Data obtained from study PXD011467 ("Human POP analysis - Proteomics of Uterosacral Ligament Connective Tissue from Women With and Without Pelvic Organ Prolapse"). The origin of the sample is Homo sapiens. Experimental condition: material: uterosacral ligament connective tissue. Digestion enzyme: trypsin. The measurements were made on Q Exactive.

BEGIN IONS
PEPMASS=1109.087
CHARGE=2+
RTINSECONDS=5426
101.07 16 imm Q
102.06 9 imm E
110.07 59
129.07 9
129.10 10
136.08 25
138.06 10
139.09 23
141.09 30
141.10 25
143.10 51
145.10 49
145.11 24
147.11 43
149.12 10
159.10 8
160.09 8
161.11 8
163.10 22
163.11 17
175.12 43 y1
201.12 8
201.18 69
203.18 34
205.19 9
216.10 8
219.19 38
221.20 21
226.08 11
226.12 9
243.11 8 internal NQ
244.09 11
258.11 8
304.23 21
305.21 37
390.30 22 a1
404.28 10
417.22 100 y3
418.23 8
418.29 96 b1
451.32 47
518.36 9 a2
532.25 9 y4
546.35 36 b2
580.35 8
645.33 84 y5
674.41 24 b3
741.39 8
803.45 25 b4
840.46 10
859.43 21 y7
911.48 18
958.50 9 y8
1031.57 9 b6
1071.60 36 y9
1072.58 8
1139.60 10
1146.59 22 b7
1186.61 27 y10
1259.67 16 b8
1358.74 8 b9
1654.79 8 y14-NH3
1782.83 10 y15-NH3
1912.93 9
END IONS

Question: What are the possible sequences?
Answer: [+304.2054]-LQQELDDLVVDLDNQR
Confidence: confident, 99%
Not ruled out: nothing close

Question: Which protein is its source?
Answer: Myosin-11 (MYH11, P35749), residues 1425 to 1440.